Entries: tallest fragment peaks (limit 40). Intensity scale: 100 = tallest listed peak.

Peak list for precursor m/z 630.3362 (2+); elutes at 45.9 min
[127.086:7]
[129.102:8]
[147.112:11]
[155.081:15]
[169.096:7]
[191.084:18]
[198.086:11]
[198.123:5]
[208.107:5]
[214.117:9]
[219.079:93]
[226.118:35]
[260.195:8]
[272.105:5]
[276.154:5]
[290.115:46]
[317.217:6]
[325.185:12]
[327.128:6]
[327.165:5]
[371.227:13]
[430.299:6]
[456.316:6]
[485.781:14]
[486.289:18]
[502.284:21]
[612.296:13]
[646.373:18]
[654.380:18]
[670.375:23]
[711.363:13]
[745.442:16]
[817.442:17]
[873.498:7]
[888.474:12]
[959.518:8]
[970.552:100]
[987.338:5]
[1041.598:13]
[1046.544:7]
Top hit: M[+15.9949]AAPQVSAEVLK
Reliability: 0.98
Mods: oxidation on M1
Formula: C54H94N14O18S
Calculated mass: 1258.6591 Da
Precursor error: -1.0 ppm
Intensity explained: 66%
Bonds covered: 7 of 11
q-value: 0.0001
Protein match: Chaperone protein DnaK (dnaK, O34241)
Order not fixed by the main ion series: M1-A2, S7-V10
Identified fragments: y1-H2O 129.102; y1 147.112; b2-CH4SO 155.081; int. AP 169.096; a2 191.084; b2 219.079; b3-CH4SO 226.118; y2 260.195; b3-H2O 272.105; b3 290.115; int. PQV 325.185; y9++ 485.781; int. PQVSAE 612.296; y6 646.373; y7 745.442; y8 873.498; y9 970.552; y10 1041.598

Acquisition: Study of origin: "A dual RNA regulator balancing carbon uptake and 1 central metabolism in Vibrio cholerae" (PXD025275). This sample is of Vibrio cholerae O1 biovar El Tor str. N16961 origin. Recorded for this sample: material: cell lysate immunoprecipitate; genotype: wild type with SPA-tagged vcdP over-expression plasmid; treatment: anti-FLAG pull-down; medium: LB; time: mid-log phase. Digestion enzyme: trypsin. Data were collected with HCD fragmentation on Q Exactive Plus.